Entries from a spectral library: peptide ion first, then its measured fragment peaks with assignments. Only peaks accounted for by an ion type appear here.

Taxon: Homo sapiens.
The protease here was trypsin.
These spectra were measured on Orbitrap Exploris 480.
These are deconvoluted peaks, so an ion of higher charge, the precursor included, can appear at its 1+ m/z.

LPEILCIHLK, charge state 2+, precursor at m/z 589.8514
110.0709: 5.0 immonium H
129.1021: 5.3 y1-H2O
130.0862: 4.0 y1-NH3
147.1131: 9.3 y1
183.1501: 10.2 a2
199.1068: 7.0 internal PE-CO
211.1448: 4.4 b2
227.1027: 17.4 internal PE
260.1974: 8.3 y2
340.1862: 11.6 b3
397.2580: 6.1 y3
453.2650: 5.6 b4
613.3484: 12.7 y5
669.3646: 3.5 b6
726.4283: 24.8 y6
839.5195: 28.9 y7
968.5549: 31.1 y8
1065.6135: 100.0 y9
P(correct): 0.99

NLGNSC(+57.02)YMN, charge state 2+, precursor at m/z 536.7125
116.0342: 2.3 y1-NH3
133.0607: 100.0 y1
136.0756: 33.8 immonium Y
200.1393: 19.1 a2
228.1339: 8.2 b2
247.0746: 4.9 y2-NH3
248.0699: 3.0 internal SC(+57.02)
259.1028: 1.8 internal GNS
264.1009: 16.9 y2
285.1551: 2.2 b3
324.0994: 2.3 internal C(+57.02)Y
344.1020: 1.1 internal NSC(+57.02)-H2O
362.1138: 1.0 internal NSC(+57.02)
382.1728: 1.8 b4-NH3
399.1964: 4.5 b4
409.1520: 1.0 y3-H2O
411.1320: 2.2 internal SC(+57.02)Y
419.1356: 1.1 internal GNSC(+57.02)
427.1627: 1.4 y3
455.1431: 1.0 internal C(+57.02)YM
468.2197: 1.4 b5-H2O
469.2009: 2.5 b5-NH3
486.2288: 4.5 b5
525.1734: 1.1 internal NSC(+57.02)Y
628.2493: 4.6 b6-H2O
629.2395: 8.4 b6-NH3
646.2614: 8.2 b6
781.3323: 3.0 a7
791.3115: 2.4 b7-H2O
792.2998: 14.9 b7-NH3
809.3179: 8.0 b7
923.3368: 4.5 b8-NH3
940.3653: 2.7 b8
P(correct): 0.99